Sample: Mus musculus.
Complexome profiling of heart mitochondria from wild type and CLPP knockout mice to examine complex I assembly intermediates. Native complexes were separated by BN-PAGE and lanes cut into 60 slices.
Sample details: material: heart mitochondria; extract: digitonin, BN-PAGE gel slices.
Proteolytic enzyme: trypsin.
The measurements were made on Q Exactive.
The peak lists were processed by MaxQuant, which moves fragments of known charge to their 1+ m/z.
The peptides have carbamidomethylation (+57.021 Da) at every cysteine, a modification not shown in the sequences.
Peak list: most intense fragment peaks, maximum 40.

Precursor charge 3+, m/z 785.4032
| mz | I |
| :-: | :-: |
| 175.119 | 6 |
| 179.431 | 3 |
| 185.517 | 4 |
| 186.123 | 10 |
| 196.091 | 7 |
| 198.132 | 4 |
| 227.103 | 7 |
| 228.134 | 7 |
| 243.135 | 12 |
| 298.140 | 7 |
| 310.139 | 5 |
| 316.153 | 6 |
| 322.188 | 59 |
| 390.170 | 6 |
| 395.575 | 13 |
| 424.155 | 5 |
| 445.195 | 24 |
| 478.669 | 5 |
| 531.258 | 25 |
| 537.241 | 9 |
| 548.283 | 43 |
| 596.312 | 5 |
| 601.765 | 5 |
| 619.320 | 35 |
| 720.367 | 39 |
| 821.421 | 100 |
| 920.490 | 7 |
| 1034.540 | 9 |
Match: SDIEILM[+15.9949]EFLLNVTTAPEFR
Match probability: 0.99
Modifications: oxidation on M7 | Calculated monoisotopic mass: 2353.1875 Da | Share of listed intensity explained: 87% | Taxon: Mus musculus | Order not fixed by the main ion series: S1-I3, I5-L11, P17-E18
Fragment ions: 175.119 -> y1, 322.188 -> y2, 548.283 -> y4, 619.320 -> y5, 720.367 -> y6, 821.421 -> y7, 920.490 -> y8, 1034.540 -> y9, 316.153 -> b3, 445.195 -> b4, 531.258 -> y4-NH3, 298.140 -> b3-H2O, 227.103 -> internal PE, 228.134 -> internal LN, 243.135 -> internal IE, 390.170 -> internal LM[+15.9949]E, 424.155 -> internal M[+15.9949]EF, 537.241 -> internal LM[+15.9949]EF